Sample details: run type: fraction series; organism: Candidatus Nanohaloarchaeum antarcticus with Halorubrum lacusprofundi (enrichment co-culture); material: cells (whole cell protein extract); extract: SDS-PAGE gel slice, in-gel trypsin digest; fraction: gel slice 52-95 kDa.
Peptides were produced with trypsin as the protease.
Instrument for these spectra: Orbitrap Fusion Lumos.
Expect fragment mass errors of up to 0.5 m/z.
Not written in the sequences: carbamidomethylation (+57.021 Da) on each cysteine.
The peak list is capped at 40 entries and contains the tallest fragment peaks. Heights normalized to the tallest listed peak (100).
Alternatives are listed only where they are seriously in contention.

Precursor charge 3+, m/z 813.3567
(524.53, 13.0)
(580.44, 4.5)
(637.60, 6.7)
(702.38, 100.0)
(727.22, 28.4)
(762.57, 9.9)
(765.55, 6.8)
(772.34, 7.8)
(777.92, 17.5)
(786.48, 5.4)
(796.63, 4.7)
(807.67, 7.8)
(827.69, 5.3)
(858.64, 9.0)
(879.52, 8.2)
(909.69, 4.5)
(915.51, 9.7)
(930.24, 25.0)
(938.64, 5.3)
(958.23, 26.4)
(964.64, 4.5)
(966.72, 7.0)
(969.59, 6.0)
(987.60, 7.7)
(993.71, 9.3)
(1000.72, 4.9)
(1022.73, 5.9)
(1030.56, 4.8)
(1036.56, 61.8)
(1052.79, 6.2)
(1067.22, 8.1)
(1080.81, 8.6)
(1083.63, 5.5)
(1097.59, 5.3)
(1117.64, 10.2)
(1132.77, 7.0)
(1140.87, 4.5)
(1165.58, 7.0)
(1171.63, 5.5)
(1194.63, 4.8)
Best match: MEYRPFPDERSDEFDAFMR
Estimated probability: 99%
Mods: none
Monoisotopic mass: 2437.0467 Da
Error: +0.6 ppm
Neutral mass: 2437.048 Da
Assignments: 524.53 is y4, 580.44 is b4, 637.60 is y10^2, 762.57 is b12^2, 786.48 is y6, 915.51 is y7, 930.24 is y15^2, 958.23 is b15^2, 993.71 is b16^2, 1030.56 is y8, 1036.56 is b8, 1067.22 is b17^2, 1080.81 is y17-H2O^2, 1117.64 is y9, 1132.77 is b18^2, 1165.58 is b9